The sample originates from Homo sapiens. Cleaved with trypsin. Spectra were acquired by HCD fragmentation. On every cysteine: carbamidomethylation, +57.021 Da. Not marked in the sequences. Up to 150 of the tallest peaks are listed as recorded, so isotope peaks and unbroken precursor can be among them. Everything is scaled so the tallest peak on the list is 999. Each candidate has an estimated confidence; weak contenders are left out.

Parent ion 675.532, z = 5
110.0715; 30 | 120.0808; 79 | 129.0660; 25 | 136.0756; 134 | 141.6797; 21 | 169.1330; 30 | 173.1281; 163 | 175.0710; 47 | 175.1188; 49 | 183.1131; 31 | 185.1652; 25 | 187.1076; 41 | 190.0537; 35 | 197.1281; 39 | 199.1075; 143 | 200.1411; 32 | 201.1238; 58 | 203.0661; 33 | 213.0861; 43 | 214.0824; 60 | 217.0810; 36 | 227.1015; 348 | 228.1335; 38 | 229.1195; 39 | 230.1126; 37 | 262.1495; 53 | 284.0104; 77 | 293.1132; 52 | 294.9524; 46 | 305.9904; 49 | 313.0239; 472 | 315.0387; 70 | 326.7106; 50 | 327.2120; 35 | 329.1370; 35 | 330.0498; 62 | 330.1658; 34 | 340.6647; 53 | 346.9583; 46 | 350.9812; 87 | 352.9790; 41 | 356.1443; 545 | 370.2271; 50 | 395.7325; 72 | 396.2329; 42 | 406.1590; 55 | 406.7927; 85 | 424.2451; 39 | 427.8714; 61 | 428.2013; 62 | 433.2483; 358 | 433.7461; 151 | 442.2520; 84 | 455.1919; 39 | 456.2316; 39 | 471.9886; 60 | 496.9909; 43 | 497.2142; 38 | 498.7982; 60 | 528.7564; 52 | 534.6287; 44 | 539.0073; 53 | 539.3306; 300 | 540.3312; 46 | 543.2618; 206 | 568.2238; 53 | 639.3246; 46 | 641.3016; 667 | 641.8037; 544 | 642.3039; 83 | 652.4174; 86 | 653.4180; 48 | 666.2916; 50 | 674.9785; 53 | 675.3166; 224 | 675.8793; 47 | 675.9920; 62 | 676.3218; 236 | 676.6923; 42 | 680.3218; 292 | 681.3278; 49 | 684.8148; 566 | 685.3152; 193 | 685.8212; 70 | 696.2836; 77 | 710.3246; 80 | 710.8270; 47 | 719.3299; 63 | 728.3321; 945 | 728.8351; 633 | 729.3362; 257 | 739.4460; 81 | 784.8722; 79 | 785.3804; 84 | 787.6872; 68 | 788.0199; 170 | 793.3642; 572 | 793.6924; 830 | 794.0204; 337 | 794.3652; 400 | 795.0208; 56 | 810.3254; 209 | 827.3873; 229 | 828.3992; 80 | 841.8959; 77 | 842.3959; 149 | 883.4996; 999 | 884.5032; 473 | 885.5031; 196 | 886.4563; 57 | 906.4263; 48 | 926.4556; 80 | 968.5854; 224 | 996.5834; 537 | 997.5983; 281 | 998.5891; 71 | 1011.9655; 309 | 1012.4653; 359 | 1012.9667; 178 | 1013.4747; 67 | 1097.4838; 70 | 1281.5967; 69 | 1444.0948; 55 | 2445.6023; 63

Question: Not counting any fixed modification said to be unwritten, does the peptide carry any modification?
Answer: No, there is none to report.

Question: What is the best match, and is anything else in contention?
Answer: ARPTILSSGLPEEPDQNLSSPEEVFHSGHSR
How sure: 99%

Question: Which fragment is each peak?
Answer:
- H immonium, 110.07
- F immonium, 120.08
- int(LS-CO), 173.13
- int(SS), 175.07
- y1, 175.12
- int(LS-H2O), 183.11
- int(PT), 199.11
- int(NL-CO), 200.14
- int(LS), 201.12
- int(PD), 213.09
- int(PE), 227.10
- int(NL), 228.13
- int(EV), 229.12
- y2, 262.15
- b6²⁺, 326.71
- b6²⁺+i, 327.21
- y6²⁺, 340.66
- int(PEE), 356.14
- b7²⁺, 370.23
- y11³⁺, 427.87
- b9-H2O²⁺, 433.25
- b9-H2O²⁺+i, 433.75
- b9²⁺, 442.25
- int(PDQN), 455.19
- y4, 456.23
- b10²⁺, 498.80
- b5, 539.33
- b5+i, 540.33
- y5, 543.26
- int(PEEPD), 568.22
- y11²⁺, 641.30
- y11²⁺+i, 641.80
- y11²⁺+2i, 642.30
- b6, 652.42
- b6+i, 653.42
- y6, 680.32
- y6+i, 681.33
- y12²⁺, 684.81
- y12²⁺+i, 685.32
- y12²⁺+2i, 685.82
- int(PEEPDQ), 696.28
- y13-H2O²⁺, 719.33
- y13²⁺, 728.33
- y13²⁺+i, 728.84
- y13²⁺+2i, 729.34
- b7, 739.45
- y14²⁺, 784.87
- y14²⁺+i, 785.38
- y21³⁺, 793.36
- y21³⁺+i, 793.69
- y21³⁺+2i, 794.02
- y7, 827.39
- y15²⁺, 841.90
- y15²⁺+i, 842.40
- b9, 883.50
- b9+i, 884.50
- b9+2i, 885.50
- y8, 926.46
- a10, 968.59
- b10, 996.58
- y18²⁺, 1011.97
- y18²⁺+i, 1012.47
- y18²⁺+2i, 1012.97
- y18²⁺+3i, 1013.47
- y11, 1281.60

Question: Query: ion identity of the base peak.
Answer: m/z 883.4996 represents b9, namely the first 9 residues (ARPTILSSG), charge 1+.